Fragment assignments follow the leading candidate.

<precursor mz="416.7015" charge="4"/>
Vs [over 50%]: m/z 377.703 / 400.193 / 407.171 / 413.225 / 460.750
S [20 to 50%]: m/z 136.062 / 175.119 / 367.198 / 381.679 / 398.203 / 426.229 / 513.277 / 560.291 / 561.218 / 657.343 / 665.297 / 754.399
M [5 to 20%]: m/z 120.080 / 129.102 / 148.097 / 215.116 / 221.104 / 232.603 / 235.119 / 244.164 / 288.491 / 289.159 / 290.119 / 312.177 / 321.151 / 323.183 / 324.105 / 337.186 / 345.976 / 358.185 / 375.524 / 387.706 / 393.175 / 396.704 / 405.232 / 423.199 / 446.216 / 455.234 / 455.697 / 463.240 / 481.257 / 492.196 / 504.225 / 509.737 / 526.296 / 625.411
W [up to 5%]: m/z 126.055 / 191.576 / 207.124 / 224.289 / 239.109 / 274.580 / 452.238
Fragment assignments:
175.12	y(1)
312.18	y(2)
413.23	y(3)
560.29	y(4)
657.34	y(5)
754.40	y(6)
377.70	y(6)^2
426.23	y(7)^2
324.11	b(2)
492.20	b(4)
290.12	b(5)^2
407.17	b(7)^2
455.70	b(8)^2
504.23	b(9)^2
323.18	b(3)-98
481.26	b(5)-98
561.22	b(5)-18
358.19	b(7)-98^2
455.23	b(9)-98^2
207.12	int(PH-28)
235.12	int(PH)
120.08	imm F
Assignment: RS(+79.97)PASPHPPPFTHR
Reliability: strong
Formula: C71H107N24O21P
Theoretical neutral mass: 1662.7780 Da
Precursor error: -0.7 ppm
Intensity explained: 46%
Backbone bonds with an ion: 10 of 13
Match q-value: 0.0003
Protein match: Cytoplasmic polyadenylation element-binding protein 4 (CPEB4, Q17RY0)
Taxon: Homo sapiens
Residues the ladder does not order: R1-S2, P3-A4, P6-H7

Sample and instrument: The origin of the sample is Homo sapiens. Experimental condition: material: cancer cell line. The protein sample was treated with trypsin for digestion. Data were collected on Q Exactive Plus.